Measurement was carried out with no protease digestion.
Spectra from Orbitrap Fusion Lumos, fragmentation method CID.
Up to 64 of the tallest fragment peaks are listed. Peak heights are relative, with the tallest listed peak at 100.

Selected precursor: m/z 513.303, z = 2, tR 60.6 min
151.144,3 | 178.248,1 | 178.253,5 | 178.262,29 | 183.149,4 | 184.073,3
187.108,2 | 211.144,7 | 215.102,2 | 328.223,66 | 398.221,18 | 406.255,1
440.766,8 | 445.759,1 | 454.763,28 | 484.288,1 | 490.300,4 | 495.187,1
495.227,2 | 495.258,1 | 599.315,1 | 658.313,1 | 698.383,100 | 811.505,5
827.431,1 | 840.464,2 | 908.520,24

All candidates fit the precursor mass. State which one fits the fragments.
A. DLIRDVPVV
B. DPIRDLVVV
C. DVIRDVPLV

C
Matched b and y ions per candidate: 2 for A, 2 for B and 10 for C.

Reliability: almost certain, 99%
Ions assigned:
328.223: y3
811.505: y7
406.255: y7^2+
215.102: b2
484.288: b4
599.315: b5
698.383: b6
398.221: b7^2+
908.520: b8
454.763: b8^2+
445.759: b8-H2O^2+
187.108: a2
183.149: internal PL-CO
211.144: internal PL